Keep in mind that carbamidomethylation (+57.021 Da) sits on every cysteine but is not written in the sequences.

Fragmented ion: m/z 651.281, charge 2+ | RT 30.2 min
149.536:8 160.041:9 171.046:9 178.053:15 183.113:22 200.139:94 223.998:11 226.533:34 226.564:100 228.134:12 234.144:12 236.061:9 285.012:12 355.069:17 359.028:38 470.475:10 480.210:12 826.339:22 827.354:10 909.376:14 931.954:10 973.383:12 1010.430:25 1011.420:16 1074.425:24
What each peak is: 200.139 a2+; 1010.430 y9-CH4SO+; 1074.425 y9+; 826.339 y7+; 909.376 y8-CH4SO+; 228.134 b2+; 480.210 y4+; 973.383 y8+; 234.144 y2+
Leading candidate: NITM(+15.99)TNMDMSK
Posterior probability: 98%
Alternatives: none found
Modified residues: oxidation on M4
Elemental formula: C50H88N14O20S3
Calculated mass: 1300.5461 Da
Intensity explained: 41%
Cleavages seen: 5 of 10
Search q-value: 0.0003
Precursor neutral mass: 1300.547 Da
Stretches of unproven order: N1-I2, T5-M7, D8-M9, S10-K11

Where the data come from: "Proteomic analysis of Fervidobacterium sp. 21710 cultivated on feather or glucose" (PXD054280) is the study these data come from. The study asks which enzymes the thermophilic anaerobic bacterium Fervidobacterium sp. 21710 uses to degrade chicken feather keratin. Cells were grown with feather or glucose as sole carbon source, and both the cellular proteome and the exoproteome were analysed by label-free shotgun proteomics and compared between feather and glucose cultures. Sample conditions: organism: Fervidobacterium sp; strain: DSM 21710; genome: CP126500. Digestion enzyme: trypsin. Which instrument? Orbitrap Exploris 480.